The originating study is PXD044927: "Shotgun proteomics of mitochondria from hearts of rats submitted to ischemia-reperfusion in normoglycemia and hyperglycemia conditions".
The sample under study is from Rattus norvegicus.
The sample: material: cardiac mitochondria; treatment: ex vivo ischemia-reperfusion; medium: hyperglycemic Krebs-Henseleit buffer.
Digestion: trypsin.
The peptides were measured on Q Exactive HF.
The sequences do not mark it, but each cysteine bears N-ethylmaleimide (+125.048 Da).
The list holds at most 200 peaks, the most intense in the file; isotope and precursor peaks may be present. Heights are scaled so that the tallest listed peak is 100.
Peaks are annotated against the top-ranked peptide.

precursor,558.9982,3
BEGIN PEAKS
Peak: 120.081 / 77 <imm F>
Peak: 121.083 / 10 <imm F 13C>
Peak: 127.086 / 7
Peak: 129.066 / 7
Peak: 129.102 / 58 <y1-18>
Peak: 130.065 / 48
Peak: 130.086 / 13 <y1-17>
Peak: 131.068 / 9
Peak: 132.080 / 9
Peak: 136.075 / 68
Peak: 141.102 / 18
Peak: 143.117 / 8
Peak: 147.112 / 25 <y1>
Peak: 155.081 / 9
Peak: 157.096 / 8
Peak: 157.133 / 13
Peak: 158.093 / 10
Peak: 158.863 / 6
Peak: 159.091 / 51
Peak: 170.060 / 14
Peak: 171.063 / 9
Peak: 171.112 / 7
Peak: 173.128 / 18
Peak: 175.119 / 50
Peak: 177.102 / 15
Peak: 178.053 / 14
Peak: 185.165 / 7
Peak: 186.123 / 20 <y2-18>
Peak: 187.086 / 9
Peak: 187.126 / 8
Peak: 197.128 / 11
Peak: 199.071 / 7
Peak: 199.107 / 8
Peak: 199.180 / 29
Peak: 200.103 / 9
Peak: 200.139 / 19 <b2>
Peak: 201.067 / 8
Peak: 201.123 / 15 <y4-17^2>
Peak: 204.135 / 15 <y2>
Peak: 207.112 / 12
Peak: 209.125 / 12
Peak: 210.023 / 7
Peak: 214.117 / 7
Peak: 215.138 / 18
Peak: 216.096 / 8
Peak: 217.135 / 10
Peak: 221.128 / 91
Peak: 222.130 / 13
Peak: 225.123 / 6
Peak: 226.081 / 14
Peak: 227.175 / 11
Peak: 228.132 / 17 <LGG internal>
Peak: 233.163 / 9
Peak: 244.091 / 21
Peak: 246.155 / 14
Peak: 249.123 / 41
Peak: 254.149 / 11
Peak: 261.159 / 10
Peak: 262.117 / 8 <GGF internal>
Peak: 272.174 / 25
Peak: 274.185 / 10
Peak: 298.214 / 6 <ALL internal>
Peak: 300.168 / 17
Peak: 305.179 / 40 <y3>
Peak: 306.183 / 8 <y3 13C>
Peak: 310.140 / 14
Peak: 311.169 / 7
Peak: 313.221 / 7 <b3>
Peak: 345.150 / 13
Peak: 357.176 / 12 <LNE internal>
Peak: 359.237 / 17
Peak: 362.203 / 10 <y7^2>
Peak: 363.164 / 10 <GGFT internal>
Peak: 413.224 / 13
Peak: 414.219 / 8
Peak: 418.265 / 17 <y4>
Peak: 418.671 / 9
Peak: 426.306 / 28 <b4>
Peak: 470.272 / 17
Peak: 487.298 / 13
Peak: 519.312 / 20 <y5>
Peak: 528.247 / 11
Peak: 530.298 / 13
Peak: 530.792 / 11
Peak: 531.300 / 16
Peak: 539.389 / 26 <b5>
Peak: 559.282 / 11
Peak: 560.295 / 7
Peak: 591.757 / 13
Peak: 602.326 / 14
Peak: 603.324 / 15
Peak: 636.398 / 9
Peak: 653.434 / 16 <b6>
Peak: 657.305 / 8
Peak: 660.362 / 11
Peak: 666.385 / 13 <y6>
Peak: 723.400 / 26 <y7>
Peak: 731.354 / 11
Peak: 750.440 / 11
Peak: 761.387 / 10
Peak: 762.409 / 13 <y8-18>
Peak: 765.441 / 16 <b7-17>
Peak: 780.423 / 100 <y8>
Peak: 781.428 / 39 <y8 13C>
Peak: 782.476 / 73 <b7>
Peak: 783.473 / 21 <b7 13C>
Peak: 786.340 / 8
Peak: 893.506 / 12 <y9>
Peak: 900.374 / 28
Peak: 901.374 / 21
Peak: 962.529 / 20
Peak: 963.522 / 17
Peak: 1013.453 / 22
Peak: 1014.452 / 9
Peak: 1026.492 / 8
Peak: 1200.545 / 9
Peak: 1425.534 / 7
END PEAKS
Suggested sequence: KALLLNELGGFTLTGK
How sure: very high
Also possible: none found
Modified residues: none
Precursor mass error: +0.7 ppm
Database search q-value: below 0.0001
Precursor neutral mass: 1673.973 Da